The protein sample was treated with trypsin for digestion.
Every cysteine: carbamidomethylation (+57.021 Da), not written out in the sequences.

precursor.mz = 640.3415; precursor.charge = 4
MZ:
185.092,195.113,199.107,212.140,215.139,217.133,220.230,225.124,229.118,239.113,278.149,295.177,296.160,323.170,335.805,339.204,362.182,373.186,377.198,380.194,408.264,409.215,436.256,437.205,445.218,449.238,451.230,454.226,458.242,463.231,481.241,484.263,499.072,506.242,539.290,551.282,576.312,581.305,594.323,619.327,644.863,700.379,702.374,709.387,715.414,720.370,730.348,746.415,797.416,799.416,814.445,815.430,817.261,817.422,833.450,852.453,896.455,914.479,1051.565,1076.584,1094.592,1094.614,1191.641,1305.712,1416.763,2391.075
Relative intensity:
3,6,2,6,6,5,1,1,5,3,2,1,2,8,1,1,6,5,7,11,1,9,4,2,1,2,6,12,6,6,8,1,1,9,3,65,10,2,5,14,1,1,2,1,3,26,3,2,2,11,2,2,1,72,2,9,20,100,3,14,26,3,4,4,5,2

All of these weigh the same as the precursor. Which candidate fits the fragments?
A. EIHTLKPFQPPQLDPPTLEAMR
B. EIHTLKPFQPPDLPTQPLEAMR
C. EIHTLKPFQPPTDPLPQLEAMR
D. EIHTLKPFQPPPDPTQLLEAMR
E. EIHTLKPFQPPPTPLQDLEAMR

A fits best.

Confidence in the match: confident
Fragment ions: y_3 (377.198), y_4 (506.242), y_5 (619.327), y_6 (720.370), y_7 (817.422), y_7(2+) (409.215), y_8 (914.479), b_3 (380.194), b_4 (481.241), b_5 (594.323), b_9 (1094.592), b_10 (1191.641), b_11(2+) (644.863), b_12 (1416.763), b_15(3+) (581.305), y_6-H2O (702.374), y_7-H2O (799.416), y_8-H2O (896.455), b_2-H2O (225.124), b_3-H2O (362.182), b_4-H2O (463.231), b_5-H2O (576.312), b_9-H2O (1076.584), b_9-NH3(2+) (539.290), b_12-NH3(2+) (700.379), a_2 (215.139), int PP (195.113), int PT (199.107), int LD (229.118), int HT (239.113), int PPT-H2O (278.149), int PPT (296.160), int QPP (323.170), int PQL (339.204), int PFQ (373.186), int PPQL (436.256), int QPPQ (451.230), int PQLD (454.226), int PPQLD (551.282)